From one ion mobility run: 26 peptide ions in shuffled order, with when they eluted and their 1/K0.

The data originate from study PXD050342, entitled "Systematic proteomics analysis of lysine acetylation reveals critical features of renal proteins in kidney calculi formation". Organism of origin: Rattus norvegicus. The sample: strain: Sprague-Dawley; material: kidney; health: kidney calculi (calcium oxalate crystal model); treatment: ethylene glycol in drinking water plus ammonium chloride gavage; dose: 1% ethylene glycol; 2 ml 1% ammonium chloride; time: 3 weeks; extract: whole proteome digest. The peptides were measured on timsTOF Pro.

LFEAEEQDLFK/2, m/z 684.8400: 60.8 min, 1/K0 1.035
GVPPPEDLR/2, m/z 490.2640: 21.9 min, 1/K0 0.852
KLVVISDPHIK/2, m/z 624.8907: 26.7 min, 1/K0 0.973
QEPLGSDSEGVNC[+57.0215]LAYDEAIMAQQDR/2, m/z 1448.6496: 66.9 min, 1/K0 1.360
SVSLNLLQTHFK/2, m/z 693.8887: 56.3 min, 1/K0 1.052
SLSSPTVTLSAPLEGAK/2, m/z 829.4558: 56.6 min, 1/K0 1.087
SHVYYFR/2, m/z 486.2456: 19.4 min, 1/K0 0.875
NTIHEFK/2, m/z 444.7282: 9.5 min, 1/K0 0.839
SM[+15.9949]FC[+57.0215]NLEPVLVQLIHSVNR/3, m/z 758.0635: 81.3 min, 1/K0 1.043
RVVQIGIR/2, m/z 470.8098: 20.2 min, 1/K0 0.867
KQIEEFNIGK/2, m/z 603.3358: 26.1 min, 1/K0 0.932
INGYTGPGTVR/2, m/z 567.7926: 20.3 min, 1/K0 0.902
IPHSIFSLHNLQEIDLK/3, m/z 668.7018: 66.8 min, 1/K0 0.884
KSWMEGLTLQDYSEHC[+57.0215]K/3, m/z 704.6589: 49.9 min, 1/K0 0.974
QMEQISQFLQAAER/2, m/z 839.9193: 71.3 min, 1/K0 1.076
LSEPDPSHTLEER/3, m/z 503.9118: 24.5 min, 1/K0 0.777
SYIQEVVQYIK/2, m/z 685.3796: 73.8 min, 1/K0 1.024
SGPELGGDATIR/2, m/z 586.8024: 25.3 min, 1/K0 0.902
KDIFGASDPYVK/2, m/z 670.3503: 35.9 min, 1/K0 0.985
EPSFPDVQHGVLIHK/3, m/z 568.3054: 43.0 min, 1/K0 0.891
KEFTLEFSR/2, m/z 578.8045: 38.8 min, 1/K0 0.903
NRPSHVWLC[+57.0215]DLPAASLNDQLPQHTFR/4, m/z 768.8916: 61.3 min, 1/K0 1.045
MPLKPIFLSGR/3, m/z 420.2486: 53.9 min, 1/K0 0.806
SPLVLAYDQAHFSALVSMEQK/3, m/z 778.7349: 76.1 min, 1/K0 1.057
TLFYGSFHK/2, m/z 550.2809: 34.9 min, 1/K0 0.930
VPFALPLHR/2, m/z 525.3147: 51.2 min, 1/K0 0.888